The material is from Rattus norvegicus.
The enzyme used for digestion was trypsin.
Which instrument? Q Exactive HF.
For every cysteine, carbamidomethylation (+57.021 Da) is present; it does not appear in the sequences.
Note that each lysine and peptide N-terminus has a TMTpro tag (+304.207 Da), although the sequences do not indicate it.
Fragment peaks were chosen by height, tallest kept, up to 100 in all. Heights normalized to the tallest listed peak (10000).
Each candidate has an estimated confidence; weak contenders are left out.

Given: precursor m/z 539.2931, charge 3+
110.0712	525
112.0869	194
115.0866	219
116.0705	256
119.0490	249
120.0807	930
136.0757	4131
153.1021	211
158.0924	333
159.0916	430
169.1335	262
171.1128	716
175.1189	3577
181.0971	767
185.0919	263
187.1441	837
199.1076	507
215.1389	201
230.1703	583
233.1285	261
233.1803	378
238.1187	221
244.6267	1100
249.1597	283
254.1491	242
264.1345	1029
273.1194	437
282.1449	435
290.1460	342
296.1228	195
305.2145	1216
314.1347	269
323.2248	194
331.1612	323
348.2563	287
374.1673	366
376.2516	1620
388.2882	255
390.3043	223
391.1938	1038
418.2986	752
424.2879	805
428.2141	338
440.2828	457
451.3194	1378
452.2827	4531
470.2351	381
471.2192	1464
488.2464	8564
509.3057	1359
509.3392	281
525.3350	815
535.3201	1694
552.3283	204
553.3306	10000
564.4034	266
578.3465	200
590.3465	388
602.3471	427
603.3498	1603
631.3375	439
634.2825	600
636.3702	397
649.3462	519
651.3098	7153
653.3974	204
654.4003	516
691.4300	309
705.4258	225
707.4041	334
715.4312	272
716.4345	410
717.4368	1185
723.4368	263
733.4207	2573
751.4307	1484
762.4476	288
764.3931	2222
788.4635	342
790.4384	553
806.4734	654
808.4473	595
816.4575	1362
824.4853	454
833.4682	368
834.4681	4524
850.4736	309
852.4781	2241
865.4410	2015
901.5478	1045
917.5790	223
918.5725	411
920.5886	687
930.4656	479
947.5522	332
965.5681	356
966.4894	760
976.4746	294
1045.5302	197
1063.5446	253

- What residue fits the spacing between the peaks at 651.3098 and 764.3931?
  It works out to 113.0833, which fits leucine or isoleucine (L/I) (residue mass 113.0841).

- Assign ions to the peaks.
  * 175.12 = y1 +R
* 290.15 = y2 +D
* 391.19 = y3 +T
* 488.25 = y4 +P
* 244.63 = y4²⁺
* 651.31 = y5 +Y
* 764.39 = y6 +I
* 865.44 = y7 +T
* 966.49 = y8 +T
* 1063.54 = y9 +P
* 452.28 = b1 +F
* 553.33 = b2 +T
* 751.43 = b4 +PT
* 852.48 = b5 +T
* 965.57 = b6 +I
* 158.09 = y1-NH3
* 273.12 = y2-NH3
* 374.17 = y3-NH3
* 470.24 = y4-H2O
* 471.22 = y4-NH3
* 634.28 = y5-NH3
* 1045.53 = y9-H2O
* 535.32 = b2-H2O
* 733.42 = b4-H2O
* 834.47 = b5-H2O
* 947.55 = b6-H2O
* 424.29 = a1
* 525.34 = a2
* 723.44 = a4
* 824.49 = a5
* 171.11 = internal TP-CO
* 181.10 = internal TP-H2O
* 187.14 = internal TI-CO
* 199.11 = internal TP
* 215.14 = internal TI
* 296.12 = internal PTD-H2O
* 314.13 = internal PTD
* 112.09 = imm. R-NH3
* 120.08 = imm. F
* 136.08 = imm. Y
* 305.21 = cleaved tag

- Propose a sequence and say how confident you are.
  FTPTTIYPTDR
Probability: 99%